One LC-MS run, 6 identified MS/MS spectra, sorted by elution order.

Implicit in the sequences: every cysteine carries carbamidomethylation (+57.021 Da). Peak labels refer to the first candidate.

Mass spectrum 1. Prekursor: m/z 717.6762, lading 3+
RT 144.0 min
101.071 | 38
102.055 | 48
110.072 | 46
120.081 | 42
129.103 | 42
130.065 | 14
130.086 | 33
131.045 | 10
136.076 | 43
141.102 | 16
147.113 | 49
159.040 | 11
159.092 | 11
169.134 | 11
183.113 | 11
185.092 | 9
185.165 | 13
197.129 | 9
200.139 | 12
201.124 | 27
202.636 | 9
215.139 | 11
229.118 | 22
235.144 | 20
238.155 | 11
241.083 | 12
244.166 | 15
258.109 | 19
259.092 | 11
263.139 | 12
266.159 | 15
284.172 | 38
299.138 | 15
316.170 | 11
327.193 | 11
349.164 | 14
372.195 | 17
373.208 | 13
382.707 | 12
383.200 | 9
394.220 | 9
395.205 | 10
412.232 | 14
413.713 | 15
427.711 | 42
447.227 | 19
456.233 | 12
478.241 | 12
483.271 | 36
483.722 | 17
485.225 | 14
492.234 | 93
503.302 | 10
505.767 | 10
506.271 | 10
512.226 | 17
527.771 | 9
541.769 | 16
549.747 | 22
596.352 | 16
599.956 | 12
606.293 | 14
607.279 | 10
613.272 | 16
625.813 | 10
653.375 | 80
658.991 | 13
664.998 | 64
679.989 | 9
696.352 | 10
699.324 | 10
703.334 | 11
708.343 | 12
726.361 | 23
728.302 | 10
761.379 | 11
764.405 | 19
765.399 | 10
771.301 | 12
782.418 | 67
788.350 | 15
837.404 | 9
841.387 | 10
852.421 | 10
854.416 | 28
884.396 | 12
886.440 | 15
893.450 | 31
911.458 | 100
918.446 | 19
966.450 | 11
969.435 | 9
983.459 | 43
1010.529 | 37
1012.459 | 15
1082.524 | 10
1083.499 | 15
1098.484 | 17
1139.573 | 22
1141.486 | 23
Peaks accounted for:
101.071	immonium Q
102.055	immonium E
110.072	immonium H
129.103	y1-H2O
130.086	y1-NH3
131.045	a1
136.076	immonium Y
147.113	y1
159.040	b1
284.172	y2
327.193	y6²⁺
349.164	internal PGGH
382.707	y7-H2O²⁺
383.200	y7-NH3²⁺
394.220	y3-H2O
395.205	y3-NH3
412.232	y3
447.227	y8-H2O²⁺
456.233	y8²⁺
483.271	y4
505.767	y9²⁺
506.271	y9²⁺+i
512.226	internal PGGHY
596.352	y5
613.272	internal PGGHYT
625.813	y11-NH3²⁺
653.375	y6
664.998	y18³⁺
764.405	y7-H2O
765.399	y7-NH3
771.301	b7
782.418	y7
884.396	b8
893.450	y8-H2O
911.458	y8
1010.529	y9
1012.459	b9
1139.573	y10
1141.486	b10
Proposed sequence: (carb)-DPGGHYTLQEVEEGLAQHK
Probability: 0.99
Could also be: none close
Error: +1.8 ppm | Cleavages seen: 13 of 18 | Protein match: Alanine--glyoxylate aminotransferase (AGXT, P21549) | Protein positions: 129-147 | Order not shown by the fragments: P2-T7

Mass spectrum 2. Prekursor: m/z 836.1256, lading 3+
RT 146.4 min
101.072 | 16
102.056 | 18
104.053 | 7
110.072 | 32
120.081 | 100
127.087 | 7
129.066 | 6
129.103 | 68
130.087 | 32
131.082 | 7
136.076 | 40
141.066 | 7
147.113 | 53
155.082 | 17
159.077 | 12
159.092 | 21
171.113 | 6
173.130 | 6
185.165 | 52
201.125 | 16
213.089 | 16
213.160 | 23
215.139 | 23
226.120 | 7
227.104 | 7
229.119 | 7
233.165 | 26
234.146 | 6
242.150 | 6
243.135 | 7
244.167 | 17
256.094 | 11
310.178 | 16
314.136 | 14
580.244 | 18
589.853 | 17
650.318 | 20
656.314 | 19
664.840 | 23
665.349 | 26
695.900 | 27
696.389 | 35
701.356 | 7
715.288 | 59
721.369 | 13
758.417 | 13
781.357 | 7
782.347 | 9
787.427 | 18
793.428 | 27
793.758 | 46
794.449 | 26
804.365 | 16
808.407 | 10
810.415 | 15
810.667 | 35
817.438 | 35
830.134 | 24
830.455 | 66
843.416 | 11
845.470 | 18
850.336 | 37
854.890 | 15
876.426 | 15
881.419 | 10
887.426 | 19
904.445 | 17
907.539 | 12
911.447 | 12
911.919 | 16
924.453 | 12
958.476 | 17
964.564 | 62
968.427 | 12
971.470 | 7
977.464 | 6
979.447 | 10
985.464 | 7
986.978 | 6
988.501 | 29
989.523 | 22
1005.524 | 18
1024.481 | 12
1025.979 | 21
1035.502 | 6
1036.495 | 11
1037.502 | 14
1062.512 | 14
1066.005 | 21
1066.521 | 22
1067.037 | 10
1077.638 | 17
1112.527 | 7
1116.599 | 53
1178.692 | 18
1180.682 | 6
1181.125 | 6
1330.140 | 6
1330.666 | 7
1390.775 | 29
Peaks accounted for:
120.081	immonium F
129.103	y1-H2O
130.087	y1-NH3
136.076	immonium Y
147.113	y1
159.092	immonium W
171.113	internal LG
185.165	a2
213.089	internal PD
213.160	b2
215.139	internal TL
310.178	y2
314.136	internal PDT
589.853	y10²⁺
664.840	b11²⁺
794.449	y6
817.438	b6
830.455	prec-NH3³⁺
845.470	y15²⁺
907.539	y7
964.564	y8
971.470	b8-NH3
988.501	b8
1077.638	y9
1116.599	b9
1178.692	y10
1390.775	y12
Proposed sequence: VLWRFDGNKPDTLGLNTRLYK
Probability: 0.99
Could also be: none close
Error: +2.3 ppm | Cleavages seen: 11 of 20 | Order not shown by the fragments: V1-L2, W3-D6, G7-N8, P10-D11, N16-L19

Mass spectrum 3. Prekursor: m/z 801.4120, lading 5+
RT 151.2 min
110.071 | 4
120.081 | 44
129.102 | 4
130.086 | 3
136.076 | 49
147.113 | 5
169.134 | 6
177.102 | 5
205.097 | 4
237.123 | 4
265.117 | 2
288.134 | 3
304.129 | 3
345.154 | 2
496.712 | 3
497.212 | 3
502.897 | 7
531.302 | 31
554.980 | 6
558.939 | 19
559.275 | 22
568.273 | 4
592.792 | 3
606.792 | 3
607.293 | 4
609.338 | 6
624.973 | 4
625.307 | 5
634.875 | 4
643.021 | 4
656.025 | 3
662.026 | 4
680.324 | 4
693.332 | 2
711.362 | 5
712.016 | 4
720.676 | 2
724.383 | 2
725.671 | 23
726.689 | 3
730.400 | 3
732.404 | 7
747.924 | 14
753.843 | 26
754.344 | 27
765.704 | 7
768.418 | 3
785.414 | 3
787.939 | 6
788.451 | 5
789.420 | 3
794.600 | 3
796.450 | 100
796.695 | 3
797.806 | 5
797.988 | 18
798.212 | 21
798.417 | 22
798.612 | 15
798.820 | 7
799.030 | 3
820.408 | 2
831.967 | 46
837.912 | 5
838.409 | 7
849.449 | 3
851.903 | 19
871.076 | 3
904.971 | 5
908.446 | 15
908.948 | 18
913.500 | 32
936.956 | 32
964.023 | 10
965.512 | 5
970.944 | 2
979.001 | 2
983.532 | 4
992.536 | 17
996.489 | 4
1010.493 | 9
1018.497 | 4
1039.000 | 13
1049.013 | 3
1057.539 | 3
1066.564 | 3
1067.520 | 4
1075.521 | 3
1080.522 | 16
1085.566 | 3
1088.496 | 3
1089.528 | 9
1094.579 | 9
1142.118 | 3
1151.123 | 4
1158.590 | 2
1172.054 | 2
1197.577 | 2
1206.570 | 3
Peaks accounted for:
110.071	immonium H
120.081	immonium F
129.102	y1-H2O
130.086	y1-NH3
136.076	immonium Y
147.113	y1
177.102	internal GF-CO
205.097	internal GF
237.123	internal TY-CO
265.117	internal TY
502.897	b12³⁺
531.302	y14³⁺
554.980	y15³⁺
568.273	b14³⁺
606.792	b10²⁺
607.293	b10²⁺+i
609.338	y16³⁺
624.973	b16³⁺
625.307	b16³⁺+i
634.875	y11²⁺
643.021	y17³⁺
662.026	y18³⁺
680.324	b11²⁺
726.689	b19³⁺
747.924	y13²⁺
753.843	b12²⁺
754.344	b12²⁺+i
787.939	y14-NH3²⁺
789.420	b6
796.450	y14²⁺
797.806	prec-H2O⁵⁺
831.967	y15²⁺
851.903	b14²⁺
908.446	b15²⁺
908.948	b15²⁺+i
913.500	y16²⁺
936.956	b16²⁺
964.023	y17²⁺
983.532	y18-H2O²⁺
992.536	y18²⁺
1010.493	b17²⁺
1018.497	b8
1039.000	b18²⁺
1075.521	b9
1080.522	b19-H2O²⁺
1085.566	y20-H2O²⁺
1089.528	b19²⁺
1094.579	y20²⁺
1142.118	y21-H2O²⁺
1151.123	y21²⁺
1197.577	b21-H2O²⁺
1206.570	b21²⁺
Proposed sequence: YQRVELNDGHFM(ox)PVLGFGTYAPPEVPRNRAVEVTK
Probability: 0.99
Could also be: none close
Error: +0.6 ppm | Cleavages seen: 17 of 34 | Protein match: Aldo-keto reductase family 1 member C4 (AKR1C4, P17516) | Protein positions: 5-39 | Order not shown by the fragments: Y1-L6, N7-D8, P13-V14, P23-E24, V25-T34

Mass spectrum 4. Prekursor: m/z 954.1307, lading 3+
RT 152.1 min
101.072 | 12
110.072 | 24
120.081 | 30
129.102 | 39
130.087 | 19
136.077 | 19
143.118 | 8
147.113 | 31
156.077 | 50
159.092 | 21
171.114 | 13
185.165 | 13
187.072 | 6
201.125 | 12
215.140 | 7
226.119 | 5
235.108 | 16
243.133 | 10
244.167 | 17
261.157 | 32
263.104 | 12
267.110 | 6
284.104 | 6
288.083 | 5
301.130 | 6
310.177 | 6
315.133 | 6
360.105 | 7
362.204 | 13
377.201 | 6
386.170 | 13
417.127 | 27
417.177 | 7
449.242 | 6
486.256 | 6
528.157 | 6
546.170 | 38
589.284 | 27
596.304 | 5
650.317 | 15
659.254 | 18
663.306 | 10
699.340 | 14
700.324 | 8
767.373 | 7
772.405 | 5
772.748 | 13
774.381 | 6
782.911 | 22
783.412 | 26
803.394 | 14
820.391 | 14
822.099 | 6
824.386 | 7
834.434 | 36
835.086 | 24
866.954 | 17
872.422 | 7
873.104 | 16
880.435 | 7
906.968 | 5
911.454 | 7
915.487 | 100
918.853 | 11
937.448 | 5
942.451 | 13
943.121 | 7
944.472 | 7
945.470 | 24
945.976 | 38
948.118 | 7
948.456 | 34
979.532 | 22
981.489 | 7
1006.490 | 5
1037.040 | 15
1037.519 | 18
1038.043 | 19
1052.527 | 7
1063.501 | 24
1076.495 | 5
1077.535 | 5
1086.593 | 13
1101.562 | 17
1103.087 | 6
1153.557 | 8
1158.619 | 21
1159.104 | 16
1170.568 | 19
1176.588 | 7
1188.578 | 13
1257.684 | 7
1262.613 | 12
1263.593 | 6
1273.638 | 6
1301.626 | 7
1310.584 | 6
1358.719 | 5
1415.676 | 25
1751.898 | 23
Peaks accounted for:
120.081	immonium F
129.102	y1-H2O
130.087	y1-NH3
147.113	y1
261.157	y3
362.204	y4
449.242	y5
486.256	internal LEDK
546.170	b5
596.304	y6
659.254	b6
782.911	y15²⁺
783.412	y15²⁺+i
834.434	y24³⁺
866.954	y17²⁺
880.435	y9-NH3
906.968	y18-NH3²⁺
915.487	y18²⁺
948.118	prec-H2O³⁺
948.456	prec-NH3³⁺
979.532	y19²⁺
1037.040	y20²⁺
1076.495	b20²⁺
1101.562	y21²⁺
Proposed sequence: (carb)-SDNGELEDKPPAPPVRMSSTIFSTGGK
Probability: 0.99
Could also be: none close
Error: -0.2 ppm | Cleavages seen: 14 of 26 | Protein match: Serine/threonine-protein kinase PAK 2 (PAK2, Q13177) | Protein positions: 2-28 | Order not shown by the fragments: S1-N3, G4-E5, P11-A12, P13-T20

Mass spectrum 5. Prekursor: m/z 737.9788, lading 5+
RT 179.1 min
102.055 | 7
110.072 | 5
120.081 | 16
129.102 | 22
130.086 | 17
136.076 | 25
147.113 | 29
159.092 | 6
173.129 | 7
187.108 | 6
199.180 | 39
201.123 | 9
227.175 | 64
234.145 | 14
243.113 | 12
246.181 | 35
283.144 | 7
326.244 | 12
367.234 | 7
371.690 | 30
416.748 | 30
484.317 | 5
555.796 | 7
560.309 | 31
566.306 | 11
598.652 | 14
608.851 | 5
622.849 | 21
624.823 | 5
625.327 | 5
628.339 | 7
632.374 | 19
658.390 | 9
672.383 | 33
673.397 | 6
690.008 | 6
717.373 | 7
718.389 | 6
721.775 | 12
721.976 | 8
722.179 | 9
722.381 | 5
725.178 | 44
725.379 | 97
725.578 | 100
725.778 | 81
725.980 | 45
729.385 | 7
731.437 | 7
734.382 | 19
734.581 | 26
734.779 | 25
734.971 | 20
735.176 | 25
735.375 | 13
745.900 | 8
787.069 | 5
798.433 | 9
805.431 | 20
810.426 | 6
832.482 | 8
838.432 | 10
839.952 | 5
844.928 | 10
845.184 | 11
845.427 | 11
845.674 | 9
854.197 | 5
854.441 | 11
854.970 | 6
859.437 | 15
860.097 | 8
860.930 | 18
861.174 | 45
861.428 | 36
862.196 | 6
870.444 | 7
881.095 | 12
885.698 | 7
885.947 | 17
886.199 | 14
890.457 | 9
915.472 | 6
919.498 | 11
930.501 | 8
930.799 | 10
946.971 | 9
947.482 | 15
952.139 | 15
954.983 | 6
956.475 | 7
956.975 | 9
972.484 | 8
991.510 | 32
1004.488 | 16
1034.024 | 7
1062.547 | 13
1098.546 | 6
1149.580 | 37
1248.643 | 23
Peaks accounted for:
102.055	immonium E
129.102	y1-H2O
130.086	y1-NH3
136.076	immonium Y
147.113	y1
159.092	immonium W
246.181	y2
326.244	internal LLV
371.690	b5²⁺
416.748	y7²⁺
555.796	y9²⁺
560.309	y14³⁺
566.306	b8²⁺
598.652	y15³⁺
622.849	b9²⁺
632.374	y5
672.383	b10²⁺
725.178	prec-CH4SO⁵⁺
725.379	prec-CH4SO⁵⁺+i
725.578	prec-CH4SO⁵⁺+2i
725.778	prec-CH4SO⁵⁺+3i
731.437	y6
734.382	prec-H2O⁵⁺
734.581	prec-NH3⁵⁺
734.779	prec-NH3⁵⁺+i
745.900	b11²⁺
810.426	b12²⁺
832.482	y7
839.952	y14²⁺
859.437	b21³⁺
930.501	y8-NH3
946.971	b15²⁺
952.139	b23³⁺
954.983	y16²⁺
1004.488	b16²⁺
1034.024	y18²⁺
1098.546	y19²⁺
Proposed sequence: WQRRDYLLLVM(ox)EGTDDGRLLEYDTVTREVK
Probability: 0.99
Could also be: none close
Error: +0.2 ppm | Cleavages seen: 15 of 29 | Protein match: Adipocyte plasma membrane-associated protein (APMAP, Q9HDC9) | Protein positions: 221-250 | Order not shown by the fragments: W1-D5, Y6-L8, G13-T14, G17-E21, Y22-D23, T26-E28

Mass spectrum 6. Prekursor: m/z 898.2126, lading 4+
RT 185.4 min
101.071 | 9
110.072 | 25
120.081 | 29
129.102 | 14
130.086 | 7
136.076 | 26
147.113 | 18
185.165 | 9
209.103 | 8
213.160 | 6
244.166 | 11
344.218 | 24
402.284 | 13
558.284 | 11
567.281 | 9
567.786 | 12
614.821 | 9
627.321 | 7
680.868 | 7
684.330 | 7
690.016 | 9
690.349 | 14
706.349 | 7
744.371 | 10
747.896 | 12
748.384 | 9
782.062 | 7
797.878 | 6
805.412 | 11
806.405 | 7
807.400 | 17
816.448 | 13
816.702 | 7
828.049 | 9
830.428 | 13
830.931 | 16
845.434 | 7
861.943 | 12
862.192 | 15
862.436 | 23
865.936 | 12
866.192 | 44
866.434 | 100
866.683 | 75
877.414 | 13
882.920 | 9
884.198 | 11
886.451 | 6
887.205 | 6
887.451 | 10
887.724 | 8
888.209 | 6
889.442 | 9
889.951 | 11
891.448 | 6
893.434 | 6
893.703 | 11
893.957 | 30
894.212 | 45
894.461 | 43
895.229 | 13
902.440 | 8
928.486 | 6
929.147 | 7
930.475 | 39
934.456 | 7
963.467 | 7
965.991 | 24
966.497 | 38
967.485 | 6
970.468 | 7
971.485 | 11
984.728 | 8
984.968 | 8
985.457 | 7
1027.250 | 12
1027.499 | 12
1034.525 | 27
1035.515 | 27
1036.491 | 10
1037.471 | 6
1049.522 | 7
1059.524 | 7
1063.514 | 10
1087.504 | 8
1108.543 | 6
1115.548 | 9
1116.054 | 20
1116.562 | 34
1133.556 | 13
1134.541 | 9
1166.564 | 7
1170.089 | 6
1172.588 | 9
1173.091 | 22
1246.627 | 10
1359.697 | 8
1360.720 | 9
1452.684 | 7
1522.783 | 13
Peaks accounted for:
110.072	immonium H
120.081	immonium F
129.102	y1-H2O
130.086	y1-NH3
136.076	immonium Y
147.113	y1
344.218	y5²⁺
402.284	y3
558.284	b11-H2O²⁺
567.281	b11²⁺
567.786	b11²⁺+i
614.821	b12-H2O²⁺
690.016	y17³⁺
690.349	y17³⁺+i
706.349	b6
744.371	y18³⁺
747.896	y12²⁺
782.062	y19³⁺
805.412	y13²⁺
807.400	b7
830.428	b15²⁺
830.931	b15²⁺+i
861.943	y14²⁺
865.936	b16²⁺
886.451	b24³⁺
893.703	prec-H2O⁴⁺
893.957	prec-NH3⁴⁺
894.212	prec-NH3⁴⁺+i
894.461	prec-NH3⁴⁺+2i
928.486	y24³⁺
930.475	y15²⁺
965.991	y16²⁺
966.497	y16²⁺+i
1034.525	y8
1059.524	y27³⁺
1063.514	b28³⁺
1115.548	b11-H2O
1116.054	y18²⁺
1116.562	y18²⁺+i
1133.556	b11
1172.588	y19²⁺
1173.091	y19²⁺+i
1246.627	b12
1522.783	b14
Proposed sequence: SRGIYETPAGTILYHAHLDIEAFTMDREVRK
Probability: 0.99
Could also be: none close
Error: +1.8 ppm | Cleavages seen: 17 of 30 | Protein match: Argininosuccinate synthase (ASS1, P00966) | Protein positions: 278-308 | Order not shown by the fragments: S1-I4, Y5-E6, P8-T11, I20-F23, M25-D26, R27-E28, V29-R30

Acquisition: Sample origin: Homo sapiens. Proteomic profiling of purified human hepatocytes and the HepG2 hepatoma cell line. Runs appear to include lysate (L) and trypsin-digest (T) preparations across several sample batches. Sample conditions: method: Q Exactive, LC-MS/MS. Digestion enzyme: trypsin. MS2 fragmentation method: HCD.